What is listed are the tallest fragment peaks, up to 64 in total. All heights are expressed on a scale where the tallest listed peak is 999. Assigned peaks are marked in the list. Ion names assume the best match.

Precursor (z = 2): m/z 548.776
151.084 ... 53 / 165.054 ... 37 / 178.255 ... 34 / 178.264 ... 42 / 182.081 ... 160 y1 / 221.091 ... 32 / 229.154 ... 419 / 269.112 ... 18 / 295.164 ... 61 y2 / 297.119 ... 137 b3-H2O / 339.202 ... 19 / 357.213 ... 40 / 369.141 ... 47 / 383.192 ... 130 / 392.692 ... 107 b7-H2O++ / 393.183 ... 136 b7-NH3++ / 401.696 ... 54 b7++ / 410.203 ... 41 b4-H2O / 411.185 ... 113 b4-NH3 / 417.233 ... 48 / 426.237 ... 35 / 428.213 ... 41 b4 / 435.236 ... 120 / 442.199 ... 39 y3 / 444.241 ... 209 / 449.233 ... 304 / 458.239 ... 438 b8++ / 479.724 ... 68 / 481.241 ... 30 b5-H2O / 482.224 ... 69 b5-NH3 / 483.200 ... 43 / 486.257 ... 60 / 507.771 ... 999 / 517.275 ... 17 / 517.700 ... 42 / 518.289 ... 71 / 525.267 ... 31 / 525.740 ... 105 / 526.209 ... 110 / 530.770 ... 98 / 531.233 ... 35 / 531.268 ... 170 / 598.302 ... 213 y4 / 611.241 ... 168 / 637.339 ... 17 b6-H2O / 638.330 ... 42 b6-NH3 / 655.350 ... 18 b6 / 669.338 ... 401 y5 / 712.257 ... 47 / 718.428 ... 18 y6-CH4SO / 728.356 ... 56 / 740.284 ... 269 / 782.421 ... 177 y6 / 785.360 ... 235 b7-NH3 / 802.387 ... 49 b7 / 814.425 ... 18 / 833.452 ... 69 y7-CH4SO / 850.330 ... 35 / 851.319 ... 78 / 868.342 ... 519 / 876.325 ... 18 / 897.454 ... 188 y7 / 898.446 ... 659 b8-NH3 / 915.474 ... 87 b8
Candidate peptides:
1. QADIARM[+15.9949]LY, 99%
Mods: oxidation on M7; Molecular formula: C47H77N13O15S; Theoretical neutral mass: 1095.5383 Da; Intensity explained: 44%; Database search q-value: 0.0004; Source protein: Zinc finger MYND domain-containing protein 11 (ZMYND11, Q15326); Protein positions: 237-245; Observed mass: 1095.537 Da; Order taken from the database: Q1-A2

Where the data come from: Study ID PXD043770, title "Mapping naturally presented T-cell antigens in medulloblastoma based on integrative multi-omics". The sample analysed here came from Homo sapiens. Sample details: material: brain tumor tissue; clinical group: medulloblastoma; extract: HLA class I immunoprecipitation (W6/32). No protease step here; the peptides were measured undigested. Note that the data were acquired on Orbitrap Fusion Lumos with CID fragmentation.